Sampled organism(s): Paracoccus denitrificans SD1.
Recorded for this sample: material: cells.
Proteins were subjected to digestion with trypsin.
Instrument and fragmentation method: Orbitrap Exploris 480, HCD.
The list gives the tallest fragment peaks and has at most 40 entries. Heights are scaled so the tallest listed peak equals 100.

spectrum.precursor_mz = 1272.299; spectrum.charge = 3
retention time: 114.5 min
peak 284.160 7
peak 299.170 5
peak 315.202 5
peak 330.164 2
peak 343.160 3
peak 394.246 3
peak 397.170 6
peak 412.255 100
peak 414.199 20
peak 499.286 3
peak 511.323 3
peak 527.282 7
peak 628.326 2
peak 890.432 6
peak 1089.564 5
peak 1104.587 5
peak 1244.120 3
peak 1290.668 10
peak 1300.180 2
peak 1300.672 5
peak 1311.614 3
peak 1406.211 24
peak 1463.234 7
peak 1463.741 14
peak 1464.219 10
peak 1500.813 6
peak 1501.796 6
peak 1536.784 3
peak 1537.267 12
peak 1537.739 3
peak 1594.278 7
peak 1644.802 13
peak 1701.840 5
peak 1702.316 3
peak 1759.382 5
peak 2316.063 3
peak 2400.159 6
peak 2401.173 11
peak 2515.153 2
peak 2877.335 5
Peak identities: 315.202 (y3 +PAK) | 412.255 (y4 +P) | 511.323 (y5 +V) | 1104.587 (y10) | 1290.668 (y11 +W) | 1500.813 (y13 +PI) | 1300.180 (y21 2+) | 1406.211 (y23 2+ +PD) | 1463.234 (y24 2+ +N) | 1594.278 (y26 2+ +DF) | 1644.802 (y27 2+ +T) | 299.170 (b3 +ANI) | 414.199 (b4 +D) | 527.282 (b5 +L) | 628.326 (b6 +T) | 890.432 (b8 +DF) | 1702.316 (b28 2+) | 394.246 (y4-H2O) | 397.170 (b4-NH3) | 1311.614 (b12-H2O) | 499.286 (a5) | 330.164 (DLT internal) | 343.160 (NID internal) | 1300.672 (y21 2+ iso1) | 1463.741 (y24 2+ iso1)
Assignment: ANIDLTDFNPDLNLWDRDWPIWTYSELVPPAK
Reliability: high, 90%
Intensity explained: 76% | Cleavages seen: 13 of 31 | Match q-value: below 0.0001 | Source protein: Glucose-1-phosphate adenylyltransferase (glgC, A1BAE7) | Protein positions: 277-308 | Protein's organism: Paracoccus denitrificans | Precursor neutral mass: 3813.875 Da